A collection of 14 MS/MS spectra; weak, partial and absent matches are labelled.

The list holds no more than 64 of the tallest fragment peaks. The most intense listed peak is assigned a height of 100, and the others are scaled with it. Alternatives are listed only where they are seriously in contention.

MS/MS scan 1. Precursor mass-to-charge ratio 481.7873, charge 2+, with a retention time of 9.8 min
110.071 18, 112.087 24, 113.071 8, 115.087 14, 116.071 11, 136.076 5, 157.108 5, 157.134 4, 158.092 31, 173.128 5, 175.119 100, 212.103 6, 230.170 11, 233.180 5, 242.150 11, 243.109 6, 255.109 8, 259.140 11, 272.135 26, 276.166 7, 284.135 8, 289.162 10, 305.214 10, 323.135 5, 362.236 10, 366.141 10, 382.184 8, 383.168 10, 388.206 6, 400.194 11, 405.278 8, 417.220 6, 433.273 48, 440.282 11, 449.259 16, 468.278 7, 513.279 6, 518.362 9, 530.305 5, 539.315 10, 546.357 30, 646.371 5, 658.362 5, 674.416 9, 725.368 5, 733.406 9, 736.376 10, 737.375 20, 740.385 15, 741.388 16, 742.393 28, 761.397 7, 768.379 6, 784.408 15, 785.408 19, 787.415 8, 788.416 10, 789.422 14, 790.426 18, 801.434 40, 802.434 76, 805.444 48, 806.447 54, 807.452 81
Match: no peptide assigned

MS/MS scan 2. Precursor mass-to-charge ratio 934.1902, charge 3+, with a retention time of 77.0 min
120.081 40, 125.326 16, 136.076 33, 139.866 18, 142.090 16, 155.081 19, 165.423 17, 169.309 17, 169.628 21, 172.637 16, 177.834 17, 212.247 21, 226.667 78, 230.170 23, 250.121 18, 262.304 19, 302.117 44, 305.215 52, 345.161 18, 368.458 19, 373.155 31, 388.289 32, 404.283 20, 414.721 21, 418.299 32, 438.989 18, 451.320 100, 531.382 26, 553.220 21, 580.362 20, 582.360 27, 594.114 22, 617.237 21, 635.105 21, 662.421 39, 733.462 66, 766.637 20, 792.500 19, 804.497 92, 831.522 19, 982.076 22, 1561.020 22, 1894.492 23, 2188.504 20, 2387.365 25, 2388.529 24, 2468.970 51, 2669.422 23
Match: no confident match

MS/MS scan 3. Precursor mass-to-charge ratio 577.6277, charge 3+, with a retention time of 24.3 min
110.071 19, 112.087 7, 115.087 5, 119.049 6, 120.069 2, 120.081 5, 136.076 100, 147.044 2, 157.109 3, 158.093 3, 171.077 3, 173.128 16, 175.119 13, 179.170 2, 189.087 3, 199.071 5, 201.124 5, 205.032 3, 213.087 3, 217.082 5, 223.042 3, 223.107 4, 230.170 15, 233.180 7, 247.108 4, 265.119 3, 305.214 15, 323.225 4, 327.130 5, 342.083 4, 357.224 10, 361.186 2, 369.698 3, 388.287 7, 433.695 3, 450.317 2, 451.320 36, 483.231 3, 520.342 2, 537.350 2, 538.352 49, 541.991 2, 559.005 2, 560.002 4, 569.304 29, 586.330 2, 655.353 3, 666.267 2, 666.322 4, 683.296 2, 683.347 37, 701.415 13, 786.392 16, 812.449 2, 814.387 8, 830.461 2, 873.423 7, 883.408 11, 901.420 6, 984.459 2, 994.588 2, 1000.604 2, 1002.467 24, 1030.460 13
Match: unidentified

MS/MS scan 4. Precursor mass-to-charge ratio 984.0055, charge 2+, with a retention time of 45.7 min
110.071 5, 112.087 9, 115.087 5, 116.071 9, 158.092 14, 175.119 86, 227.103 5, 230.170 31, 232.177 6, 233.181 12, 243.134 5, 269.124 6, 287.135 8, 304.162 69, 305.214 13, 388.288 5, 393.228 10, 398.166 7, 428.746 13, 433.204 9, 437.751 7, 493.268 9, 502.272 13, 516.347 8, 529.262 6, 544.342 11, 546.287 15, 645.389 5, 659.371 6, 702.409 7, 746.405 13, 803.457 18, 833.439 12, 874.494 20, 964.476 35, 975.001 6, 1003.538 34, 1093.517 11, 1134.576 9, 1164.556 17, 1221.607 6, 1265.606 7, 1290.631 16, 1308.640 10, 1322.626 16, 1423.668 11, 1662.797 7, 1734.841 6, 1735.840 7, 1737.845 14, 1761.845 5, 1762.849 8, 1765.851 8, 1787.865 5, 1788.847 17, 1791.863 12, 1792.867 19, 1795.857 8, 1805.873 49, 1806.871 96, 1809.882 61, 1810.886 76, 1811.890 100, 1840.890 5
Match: no confident match

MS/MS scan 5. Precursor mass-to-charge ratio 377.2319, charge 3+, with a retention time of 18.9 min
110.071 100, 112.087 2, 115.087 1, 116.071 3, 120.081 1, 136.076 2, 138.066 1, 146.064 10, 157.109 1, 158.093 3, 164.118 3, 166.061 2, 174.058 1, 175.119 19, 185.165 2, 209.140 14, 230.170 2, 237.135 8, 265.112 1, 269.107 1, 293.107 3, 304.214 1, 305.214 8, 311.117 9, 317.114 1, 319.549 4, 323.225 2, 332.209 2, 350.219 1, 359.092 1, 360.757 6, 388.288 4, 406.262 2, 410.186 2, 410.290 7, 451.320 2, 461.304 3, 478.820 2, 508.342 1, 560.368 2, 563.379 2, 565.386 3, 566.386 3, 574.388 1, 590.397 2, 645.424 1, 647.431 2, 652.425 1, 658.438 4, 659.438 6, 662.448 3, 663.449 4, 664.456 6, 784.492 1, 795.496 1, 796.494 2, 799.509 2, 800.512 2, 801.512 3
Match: unknown

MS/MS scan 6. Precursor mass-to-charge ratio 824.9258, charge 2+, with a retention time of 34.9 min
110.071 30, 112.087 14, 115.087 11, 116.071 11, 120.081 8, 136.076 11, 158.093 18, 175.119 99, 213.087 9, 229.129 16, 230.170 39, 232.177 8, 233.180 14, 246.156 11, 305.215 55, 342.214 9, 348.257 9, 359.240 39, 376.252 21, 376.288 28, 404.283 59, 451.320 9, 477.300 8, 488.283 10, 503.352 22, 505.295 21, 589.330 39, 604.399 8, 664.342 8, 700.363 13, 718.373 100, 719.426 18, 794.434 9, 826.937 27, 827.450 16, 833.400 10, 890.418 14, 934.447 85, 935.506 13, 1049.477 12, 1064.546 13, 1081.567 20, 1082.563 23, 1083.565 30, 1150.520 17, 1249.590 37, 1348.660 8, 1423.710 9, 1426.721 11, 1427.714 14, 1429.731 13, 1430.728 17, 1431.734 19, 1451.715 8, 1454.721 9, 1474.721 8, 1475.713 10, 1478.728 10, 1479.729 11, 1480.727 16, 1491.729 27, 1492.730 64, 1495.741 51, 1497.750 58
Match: no reliable match

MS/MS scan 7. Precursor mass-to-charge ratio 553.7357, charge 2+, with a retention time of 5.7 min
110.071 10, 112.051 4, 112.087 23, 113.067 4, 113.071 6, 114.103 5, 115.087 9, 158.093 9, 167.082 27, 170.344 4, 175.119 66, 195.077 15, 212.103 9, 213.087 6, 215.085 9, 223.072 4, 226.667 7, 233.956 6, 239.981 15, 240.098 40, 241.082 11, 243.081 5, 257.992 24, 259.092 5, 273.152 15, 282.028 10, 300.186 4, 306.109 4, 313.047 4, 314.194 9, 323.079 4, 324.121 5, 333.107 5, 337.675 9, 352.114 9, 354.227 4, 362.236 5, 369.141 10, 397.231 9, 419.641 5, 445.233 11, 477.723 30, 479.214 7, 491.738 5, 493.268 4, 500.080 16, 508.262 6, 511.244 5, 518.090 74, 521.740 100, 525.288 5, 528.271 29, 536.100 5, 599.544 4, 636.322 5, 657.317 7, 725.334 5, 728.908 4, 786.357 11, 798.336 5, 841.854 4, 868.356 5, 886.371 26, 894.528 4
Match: unidentified

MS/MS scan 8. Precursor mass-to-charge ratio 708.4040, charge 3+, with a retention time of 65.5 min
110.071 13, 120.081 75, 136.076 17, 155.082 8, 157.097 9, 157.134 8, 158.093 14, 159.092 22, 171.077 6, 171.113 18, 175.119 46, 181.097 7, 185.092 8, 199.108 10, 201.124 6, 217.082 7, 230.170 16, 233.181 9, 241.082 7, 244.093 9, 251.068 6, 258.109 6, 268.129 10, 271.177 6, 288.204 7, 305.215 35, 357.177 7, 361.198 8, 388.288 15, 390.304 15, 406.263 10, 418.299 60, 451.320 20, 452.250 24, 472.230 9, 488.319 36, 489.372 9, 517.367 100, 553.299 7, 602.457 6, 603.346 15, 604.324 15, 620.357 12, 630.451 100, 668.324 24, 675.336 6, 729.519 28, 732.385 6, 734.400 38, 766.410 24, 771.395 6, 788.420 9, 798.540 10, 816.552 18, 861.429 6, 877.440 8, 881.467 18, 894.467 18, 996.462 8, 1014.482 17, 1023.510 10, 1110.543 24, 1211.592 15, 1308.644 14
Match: [TMTpro]-LHTPMYFLLSQLSLR, uncertain
Peaks accounted for:
imm H	110.071
imm F	120.081
imm Y	136.076
y1-NH3+	158.093
y1+	175.119
y2-NH3+	271.177
y2+	288.204
cleaved tag	305.215
a1+	390.304
b1+	418.299
y4+	488.319
y10++	620.357
y12++	734.400

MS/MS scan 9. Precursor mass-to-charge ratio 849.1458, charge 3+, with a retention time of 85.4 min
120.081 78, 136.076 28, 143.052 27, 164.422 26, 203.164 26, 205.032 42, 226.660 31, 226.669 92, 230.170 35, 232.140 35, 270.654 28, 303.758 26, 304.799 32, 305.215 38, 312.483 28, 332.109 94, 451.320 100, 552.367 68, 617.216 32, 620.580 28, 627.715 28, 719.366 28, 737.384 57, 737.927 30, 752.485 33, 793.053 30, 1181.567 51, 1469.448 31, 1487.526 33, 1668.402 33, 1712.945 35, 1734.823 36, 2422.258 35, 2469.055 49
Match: [TMTpro]-EMATISEDVIIVTSSLTK[TMTpro], probable
Protein: Coatomer subunit gamma-2 (COPG2, Q9UBF2)
Peaks accounted for:
cleaved tag	305.215
internal SED	332.109
y1+	451.320
y2+	552.367
b4-H2O+	719.366
b4+	737.384
y4+	752.485
b8+	1181.567

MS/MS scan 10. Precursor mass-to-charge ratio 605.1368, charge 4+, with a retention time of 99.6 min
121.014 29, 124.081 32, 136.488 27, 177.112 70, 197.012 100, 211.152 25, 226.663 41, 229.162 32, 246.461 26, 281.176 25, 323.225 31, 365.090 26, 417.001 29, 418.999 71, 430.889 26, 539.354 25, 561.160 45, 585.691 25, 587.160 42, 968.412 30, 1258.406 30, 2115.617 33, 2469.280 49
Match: no peptide assigned

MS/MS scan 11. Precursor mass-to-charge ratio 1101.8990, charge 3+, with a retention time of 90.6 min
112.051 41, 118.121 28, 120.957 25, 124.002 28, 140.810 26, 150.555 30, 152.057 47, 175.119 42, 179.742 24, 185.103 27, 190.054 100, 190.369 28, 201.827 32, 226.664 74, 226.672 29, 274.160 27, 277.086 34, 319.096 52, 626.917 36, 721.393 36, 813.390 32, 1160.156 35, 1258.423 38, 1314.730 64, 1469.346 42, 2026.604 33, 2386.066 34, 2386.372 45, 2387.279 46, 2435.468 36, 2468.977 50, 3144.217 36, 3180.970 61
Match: [Acetyl]-M[Oxidation]EM[Oxidation]PLPPDDQELRNVIDK[TMTpro]LAQFVAR, uncertain
Peaks accounted for:
y1+	175.119
b1+	190.054
b2+	319.096
y17++	1160.156
y20++	1314.730

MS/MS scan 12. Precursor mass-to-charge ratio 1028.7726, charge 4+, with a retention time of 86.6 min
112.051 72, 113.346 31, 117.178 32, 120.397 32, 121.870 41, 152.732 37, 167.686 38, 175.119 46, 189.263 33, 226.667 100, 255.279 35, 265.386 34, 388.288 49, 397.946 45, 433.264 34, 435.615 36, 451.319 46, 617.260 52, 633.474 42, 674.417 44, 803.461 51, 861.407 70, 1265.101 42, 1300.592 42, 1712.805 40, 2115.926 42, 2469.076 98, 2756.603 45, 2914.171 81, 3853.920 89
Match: no confident match

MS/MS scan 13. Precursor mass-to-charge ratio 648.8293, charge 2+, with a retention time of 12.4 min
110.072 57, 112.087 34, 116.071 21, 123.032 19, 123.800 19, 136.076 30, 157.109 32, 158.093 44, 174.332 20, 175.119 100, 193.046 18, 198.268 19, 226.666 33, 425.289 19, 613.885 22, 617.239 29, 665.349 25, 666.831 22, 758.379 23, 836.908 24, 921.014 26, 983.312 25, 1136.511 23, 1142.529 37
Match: unknown

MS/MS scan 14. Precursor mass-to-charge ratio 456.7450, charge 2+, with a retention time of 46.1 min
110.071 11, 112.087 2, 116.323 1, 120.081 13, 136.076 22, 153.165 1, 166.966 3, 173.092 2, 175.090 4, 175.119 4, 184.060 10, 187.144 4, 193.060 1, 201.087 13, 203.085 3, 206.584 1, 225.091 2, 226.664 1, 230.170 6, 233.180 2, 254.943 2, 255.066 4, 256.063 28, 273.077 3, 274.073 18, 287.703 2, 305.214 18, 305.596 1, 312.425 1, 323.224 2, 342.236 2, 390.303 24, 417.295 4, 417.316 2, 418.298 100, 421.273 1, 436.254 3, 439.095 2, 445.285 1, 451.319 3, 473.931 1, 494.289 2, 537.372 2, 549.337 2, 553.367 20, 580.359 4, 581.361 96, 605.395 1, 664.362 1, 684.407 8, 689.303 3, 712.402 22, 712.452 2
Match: no peptide assigned

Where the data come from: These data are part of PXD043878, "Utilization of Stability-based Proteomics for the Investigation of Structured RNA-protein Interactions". Origin (species): Homo sapiens. Sample details: strain: LNCaP; material: nuclear lysate. The proteins had been digested by trypsin. Instrument: Orbitrap Exploris 480, HCD.